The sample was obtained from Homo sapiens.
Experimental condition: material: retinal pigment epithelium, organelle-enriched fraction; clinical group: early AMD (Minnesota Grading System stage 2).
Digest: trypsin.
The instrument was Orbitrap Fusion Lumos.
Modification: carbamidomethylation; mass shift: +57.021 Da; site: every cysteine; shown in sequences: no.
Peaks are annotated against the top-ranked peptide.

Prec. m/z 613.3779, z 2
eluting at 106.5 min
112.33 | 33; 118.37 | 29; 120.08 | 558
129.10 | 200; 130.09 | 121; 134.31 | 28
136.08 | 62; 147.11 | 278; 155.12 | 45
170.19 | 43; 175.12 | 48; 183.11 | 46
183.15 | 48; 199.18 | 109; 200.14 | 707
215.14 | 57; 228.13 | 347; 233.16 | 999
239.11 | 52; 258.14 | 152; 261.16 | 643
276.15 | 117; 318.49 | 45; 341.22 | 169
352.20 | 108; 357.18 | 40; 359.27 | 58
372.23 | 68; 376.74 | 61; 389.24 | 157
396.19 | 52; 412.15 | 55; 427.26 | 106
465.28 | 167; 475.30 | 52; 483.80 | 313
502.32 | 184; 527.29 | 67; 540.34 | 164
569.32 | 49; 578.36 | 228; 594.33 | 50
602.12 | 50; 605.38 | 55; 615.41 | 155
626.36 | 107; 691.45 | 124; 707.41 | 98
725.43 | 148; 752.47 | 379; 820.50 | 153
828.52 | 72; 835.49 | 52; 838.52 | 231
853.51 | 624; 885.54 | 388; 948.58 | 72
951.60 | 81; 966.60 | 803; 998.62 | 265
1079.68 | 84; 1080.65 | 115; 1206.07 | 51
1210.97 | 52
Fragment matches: y1+ 147.11 | y3+ 359.27 | y8+ 828.52 | y9+ 885.54 | y10+ 998.62 | b2+ 228.13 | b3+ 341.22 | y1-H2O+ 129.10 | y1-NH3+ 130.09 | a2+ 200.14
Interpretation: NLIGGADIIVIK, 90%
PTMs: none | Chemical formula: C56H100N14O16 | Share of listed intensity explained: 24% | Backbone bonds with an ion: 5 of 11 | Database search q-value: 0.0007 | Protein's organism: Homo sapiens | Precursor neutral mass: 1224.741 Da